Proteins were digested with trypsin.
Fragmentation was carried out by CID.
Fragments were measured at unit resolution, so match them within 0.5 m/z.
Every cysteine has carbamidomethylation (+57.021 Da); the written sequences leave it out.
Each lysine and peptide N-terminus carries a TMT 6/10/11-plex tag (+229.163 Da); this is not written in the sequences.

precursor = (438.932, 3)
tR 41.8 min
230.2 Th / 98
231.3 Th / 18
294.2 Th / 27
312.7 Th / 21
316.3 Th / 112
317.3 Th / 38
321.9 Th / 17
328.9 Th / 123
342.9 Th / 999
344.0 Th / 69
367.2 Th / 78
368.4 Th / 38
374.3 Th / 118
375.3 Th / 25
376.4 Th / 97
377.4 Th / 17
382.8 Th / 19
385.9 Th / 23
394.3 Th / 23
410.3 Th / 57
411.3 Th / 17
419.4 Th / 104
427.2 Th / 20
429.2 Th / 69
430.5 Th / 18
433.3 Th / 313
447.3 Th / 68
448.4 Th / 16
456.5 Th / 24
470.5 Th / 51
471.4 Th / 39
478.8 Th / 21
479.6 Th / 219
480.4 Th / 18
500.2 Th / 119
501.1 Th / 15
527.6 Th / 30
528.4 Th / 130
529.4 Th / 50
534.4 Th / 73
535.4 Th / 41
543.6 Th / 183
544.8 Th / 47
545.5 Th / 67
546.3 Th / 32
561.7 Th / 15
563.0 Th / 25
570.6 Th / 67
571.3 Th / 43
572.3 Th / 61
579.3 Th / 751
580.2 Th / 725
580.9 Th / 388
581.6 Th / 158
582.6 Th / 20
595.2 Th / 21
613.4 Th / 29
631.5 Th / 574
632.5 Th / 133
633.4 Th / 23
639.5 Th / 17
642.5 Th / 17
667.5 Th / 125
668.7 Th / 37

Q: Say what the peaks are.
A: {"376.4": "y1", "447.3": "y2", "534.4": "y3", "631.5": "y4", "316.3": "y4^2", "394.3": "y5^2", "500.2": "y8^2", "374.3": "b2", "528.4": "b4", "342.9": "b5^2", "433.3": "prec-H2O^3", "375.3": "b2 M+1", "377.4": "y1 M+1", "448.4": "y2 M+1", "529.4": "b4 M+1", "632.5": "y4 M+1"}

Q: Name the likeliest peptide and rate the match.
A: SGPGRPSAK (prob. 99%)

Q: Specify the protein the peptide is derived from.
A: High mobility group protein B2 (HMGB2, A0A671UQI4), residues 177 to 185.

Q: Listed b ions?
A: b2, b4 and b5.